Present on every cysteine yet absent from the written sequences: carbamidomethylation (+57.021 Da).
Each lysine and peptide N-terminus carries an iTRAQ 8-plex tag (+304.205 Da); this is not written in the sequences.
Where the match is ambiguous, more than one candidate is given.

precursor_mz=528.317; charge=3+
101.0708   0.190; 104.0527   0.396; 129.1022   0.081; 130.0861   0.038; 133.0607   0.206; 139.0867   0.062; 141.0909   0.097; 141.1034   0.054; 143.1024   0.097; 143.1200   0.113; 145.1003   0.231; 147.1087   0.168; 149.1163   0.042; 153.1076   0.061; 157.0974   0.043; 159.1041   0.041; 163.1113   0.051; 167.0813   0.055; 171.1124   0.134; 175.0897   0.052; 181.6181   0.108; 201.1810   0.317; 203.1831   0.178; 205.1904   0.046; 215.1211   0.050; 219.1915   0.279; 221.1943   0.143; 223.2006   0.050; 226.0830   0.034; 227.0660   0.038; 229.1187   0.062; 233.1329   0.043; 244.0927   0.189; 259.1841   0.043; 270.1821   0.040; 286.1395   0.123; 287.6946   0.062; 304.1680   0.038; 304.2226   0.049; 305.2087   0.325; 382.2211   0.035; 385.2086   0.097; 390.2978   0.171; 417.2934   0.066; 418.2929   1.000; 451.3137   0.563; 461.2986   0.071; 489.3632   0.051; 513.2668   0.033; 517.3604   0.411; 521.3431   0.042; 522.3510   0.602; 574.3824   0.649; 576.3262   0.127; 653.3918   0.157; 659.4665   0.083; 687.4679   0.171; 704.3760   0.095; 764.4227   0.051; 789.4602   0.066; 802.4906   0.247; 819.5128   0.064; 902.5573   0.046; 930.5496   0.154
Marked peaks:
y1 +K 451.3137
y2 +A 522.3510
y3 +M 653.3918
b1 +I 418.2929
b2 +V 517.3604
b3 +G 574.3824
b4 +L 687.4679
b5 +D 802.4906
b6 +Q 930.5496
y4-NH3 764.4227
a1 390.2978
a2 489.3632
a4 659.4665
a6 902.5573
internal VG-CO 129.1022
internal VG 157.0974
internal GL 171.1124
internal LD 229.1187
internal DQ 244.0927
internal GLD 286.1395
imm. Q 101.0708
imm. M 104.0527
intact tag 305.2087
Rank 1: IVGLDQMAK
Confidence: 99%
Other possibilities: none found
Formula: C56[13C]14H123N17[15N]2O19S | Monoisotopic mass: 1581.9374 Da | Share of listed intensity explained: 62% | Backbone bonds with an ion: 8 of 8 | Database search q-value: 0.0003 | Order not fixed by the main ion series: none

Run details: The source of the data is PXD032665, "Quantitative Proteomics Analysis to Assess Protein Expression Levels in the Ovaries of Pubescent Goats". Species sampled: Capra hircus. Experimental condition: strain: Anhui white goat; material: ovary; itraq mix: prepubertal and pubertal ovaries. Proteins were proteolysed with trypsin. The spectra were recorded on Q Exactive HF.